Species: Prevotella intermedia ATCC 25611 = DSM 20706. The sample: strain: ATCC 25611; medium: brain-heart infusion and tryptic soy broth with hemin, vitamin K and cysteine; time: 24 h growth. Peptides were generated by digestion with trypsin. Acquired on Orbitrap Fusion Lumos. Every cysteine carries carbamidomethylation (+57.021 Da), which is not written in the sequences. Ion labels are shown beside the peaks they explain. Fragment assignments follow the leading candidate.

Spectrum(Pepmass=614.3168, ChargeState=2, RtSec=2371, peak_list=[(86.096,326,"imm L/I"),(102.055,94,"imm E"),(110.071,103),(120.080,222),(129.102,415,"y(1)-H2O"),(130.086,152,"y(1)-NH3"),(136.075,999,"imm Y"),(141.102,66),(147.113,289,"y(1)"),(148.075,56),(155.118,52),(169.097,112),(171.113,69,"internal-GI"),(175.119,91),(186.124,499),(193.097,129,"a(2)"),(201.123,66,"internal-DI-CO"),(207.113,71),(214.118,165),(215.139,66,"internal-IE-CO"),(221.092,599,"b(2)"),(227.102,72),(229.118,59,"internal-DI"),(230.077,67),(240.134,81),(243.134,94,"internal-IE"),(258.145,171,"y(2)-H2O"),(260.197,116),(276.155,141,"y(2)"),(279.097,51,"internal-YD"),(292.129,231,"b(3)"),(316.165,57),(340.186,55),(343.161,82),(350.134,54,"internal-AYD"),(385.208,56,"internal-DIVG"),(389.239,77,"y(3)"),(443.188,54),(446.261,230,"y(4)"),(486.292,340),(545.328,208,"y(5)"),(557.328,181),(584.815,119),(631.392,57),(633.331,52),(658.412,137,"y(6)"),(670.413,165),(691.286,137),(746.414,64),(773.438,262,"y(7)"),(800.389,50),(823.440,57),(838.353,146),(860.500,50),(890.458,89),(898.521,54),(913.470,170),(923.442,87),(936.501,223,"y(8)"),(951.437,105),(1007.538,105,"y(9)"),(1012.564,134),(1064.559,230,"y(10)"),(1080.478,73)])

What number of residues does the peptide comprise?
Its length is 11 residues.

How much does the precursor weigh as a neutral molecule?
1226.619 Da, calculated as (m/z − 1.00728) × 2.

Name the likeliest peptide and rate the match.
  YGAYDIVGIEK (0.99)